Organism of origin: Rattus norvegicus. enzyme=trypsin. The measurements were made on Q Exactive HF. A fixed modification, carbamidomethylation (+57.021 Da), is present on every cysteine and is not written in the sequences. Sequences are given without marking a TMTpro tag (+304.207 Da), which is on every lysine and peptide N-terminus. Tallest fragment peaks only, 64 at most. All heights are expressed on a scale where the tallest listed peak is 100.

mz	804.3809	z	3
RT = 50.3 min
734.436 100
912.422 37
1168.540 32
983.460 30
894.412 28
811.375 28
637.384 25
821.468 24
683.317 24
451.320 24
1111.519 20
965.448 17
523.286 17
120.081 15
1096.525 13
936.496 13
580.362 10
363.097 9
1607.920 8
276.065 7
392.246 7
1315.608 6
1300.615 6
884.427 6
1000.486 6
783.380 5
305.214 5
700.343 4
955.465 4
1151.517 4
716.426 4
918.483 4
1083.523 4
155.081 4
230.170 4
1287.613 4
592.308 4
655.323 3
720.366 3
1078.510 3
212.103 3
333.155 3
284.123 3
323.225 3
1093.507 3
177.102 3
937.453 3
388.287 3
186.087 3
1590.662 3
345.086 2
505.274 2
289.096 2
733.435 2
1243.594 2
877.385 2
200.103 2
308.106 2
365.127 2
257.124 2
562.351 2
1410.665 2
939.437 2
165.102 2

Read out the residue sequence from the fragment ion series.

Neutral precursor mass: 2410.121 Da, from m/z 804.3809 at charge 3+.

y series from the C-terminal end, starting value H2O + H+ (19.018):
y1 451.320: +432.302 = K(+304.21)
y2 580.362: +129.042 = E
y3 637.384: +57.022 = G
y4 734.436: +97.052 = P
y5 821.468: +87.032 = S
y6 936.496: +115.028 = D
y7 1096.525: +160.029 = C(+57.02)
y8 1243.594: +147.069 = F
y9 1300.615: +57.021 = G
From the final y ion to the whole peptide (MH+): 1110.51 = a gap, not read here

For the b series, read from the N-terminus and start from a proton (1.007):
b1 392.246: +391.239 = S with the terminal +304.21
b2 523.286: +131.040 = M
b3 683.317: +160.031 = C(+57.02)
b4 811.375: +128.058 = Q
b5 912.422: +101.047 = T
b6 983.460: +71.038 = A
b7 1111.519: +128.059 = Q
b8 1168.540: +57.021 = G
b9 1315.608: +147.068 = F
b11 1590.662: +275.054 = possibly C(+57.02) + D (order not shown)

The match is SMCQTAQGFCDSPGEK (calculated mass 2410.121 Da).

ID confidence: confident, 99%
Fragment assignments: 120.081 imm F | 155.081 internal PG | 186.087 internal QG | 200.103 internal AQ | 257.124 internal AQG | 276.065 internal CD | 284.123 internal PGE | 289.096 internal CQ | 305.214 tag ion | 308.106 internal FC | 333.155 internal QGF | 345.086 internal CDS-18 | 363.097 internal CDS | 365.127 internal GFC | 392.246 b1 | 451.320 y1 | 505.274 b2-18 | 523.286 b2 | 562.351 y2-18 | 580.362 y2 | 637.384 y3 | 655.323 a3 | 683.317 b3 | 716.426 y4-18 | 734.436 y4 | 783.380 a4 | 811.375 b4 | 821.468 y5 | 884.427 a5 | 894.412 b5-18 | 912.422 b5 | 918.483 y6-18 | 936.496 y6 | 955.465 a6 | 965.448 b6-18 | 983.460 b6 | 1078.510 y7-18 | 1083.523 a7 | 1093.507 b7-18 | 1096.525 y7 | 1111.519 b7 | 1151.517 b8-17 | 1168.540 b8 | 1243.594 y8 | 1287.613 a9 | 1300.615 y9 | 1315.608 b9 | 1410.665 y10-18 | 1590.662 b11